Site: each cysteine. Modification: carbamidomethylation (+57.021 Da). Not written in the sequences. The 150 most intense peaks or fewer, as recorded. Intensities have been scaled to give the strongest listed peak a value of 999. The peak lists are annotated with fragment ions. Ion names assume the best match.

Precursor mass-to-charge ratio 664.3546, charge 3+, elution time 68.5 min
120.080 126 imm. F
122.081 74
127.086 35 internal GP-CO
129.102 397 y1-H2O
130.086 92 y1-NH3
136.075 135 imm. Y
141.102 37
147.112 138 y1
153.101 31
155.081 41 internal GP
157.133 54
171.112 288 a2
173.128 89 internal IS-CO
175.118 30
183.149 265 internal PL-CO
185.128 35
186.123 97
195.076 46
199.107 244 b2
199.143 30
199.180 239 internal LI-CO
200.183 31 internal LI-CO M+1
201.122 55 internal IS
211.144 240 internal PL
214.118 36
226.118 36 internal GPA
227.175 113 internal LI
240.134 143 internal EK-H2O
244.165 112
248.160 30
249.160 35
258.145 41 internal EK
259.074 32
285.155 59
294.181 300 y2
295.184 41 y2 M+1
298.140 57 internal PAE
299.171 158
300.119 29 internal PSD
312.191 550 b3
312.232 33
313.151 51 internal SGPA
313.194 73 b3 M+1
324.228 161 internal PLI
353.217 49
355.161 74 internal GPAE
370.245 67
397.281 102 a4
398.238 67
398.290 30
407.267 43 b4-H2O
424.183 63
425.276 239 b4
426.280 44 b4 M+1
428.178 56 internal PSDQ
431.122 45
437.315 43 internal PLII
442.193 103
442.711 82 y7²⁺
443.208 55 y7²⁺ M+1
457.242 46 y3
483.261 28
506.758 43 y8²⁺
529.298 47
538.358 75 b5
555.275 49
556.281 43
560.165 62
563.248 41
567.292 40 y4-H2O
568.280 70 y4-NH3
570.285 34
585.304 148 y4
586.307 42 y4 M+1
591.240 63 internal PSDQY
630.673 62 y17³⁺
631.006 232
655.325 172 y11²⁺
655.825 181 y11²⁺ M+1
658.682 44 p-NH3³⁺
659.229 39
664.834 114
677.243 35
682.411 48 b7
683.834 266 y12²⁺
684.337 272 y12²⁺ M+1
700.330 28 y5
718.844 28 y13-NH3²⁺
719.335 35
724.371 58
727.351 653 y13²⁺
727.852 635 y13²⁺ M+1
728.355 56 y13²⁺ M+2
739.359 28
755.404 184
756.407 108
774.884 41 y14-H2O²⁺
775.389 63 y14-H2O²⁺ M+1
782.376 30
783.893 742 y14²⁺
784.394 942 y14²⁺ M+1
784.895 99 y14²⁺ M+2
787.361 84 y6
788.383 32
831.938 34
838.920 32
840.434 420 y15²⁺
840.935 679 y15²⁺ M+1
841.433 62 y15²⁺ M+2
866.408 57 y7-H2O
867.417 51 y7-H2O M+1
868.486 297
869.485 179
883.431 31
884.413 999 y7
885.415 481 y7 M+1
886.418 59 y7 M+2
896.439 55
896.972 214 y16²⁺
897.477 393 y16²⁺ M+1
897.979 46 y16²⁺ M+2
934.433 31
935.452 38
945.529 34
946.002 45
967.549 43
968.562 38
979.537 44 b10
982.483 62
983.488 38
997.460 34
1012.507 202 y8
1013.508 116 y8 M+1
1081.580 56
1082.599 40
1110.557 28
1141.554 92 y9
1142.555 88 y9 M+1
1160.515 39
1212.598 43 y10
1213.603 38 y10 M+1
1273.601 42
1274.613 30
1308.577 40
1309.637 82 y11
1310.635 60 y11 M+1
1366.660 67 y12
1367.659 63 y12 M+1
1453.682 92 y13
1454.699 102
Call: TPLIISGPAEKPSDQYFK (confidence 0.99)
Mods: none; Formula: C92H143N21O28; Monoisotopic mass: 1990.0411 Da; Explained intensity: 78%; Backbone bonds with an ion: 17 of 17; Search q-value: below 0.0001; Source protein: Protein translocase subunit SecA (KIW84_064327, A0A9D4WC80); Position in protein: 243-260; Measured neutral mass: 1990.042 Da

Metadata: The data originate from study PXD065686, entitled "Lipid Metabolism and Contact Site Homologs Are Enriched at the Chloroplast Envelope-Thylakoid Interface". Material from Lathyrus oleraceus was analysed. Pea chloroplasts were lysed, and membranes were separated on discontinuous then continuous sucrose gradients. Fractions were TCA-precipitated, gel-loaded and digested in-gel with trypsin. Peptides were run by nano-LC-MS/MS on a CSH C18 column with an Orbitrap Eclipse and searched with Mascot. Sample conditions: material: chloroplast membrane fraction; extract: sucrose gradient membrane fraction, in-gel tryptic digest. The digest was prepared with trypsin. Measurements were performed with Orbitrap Eclipse as the instrument.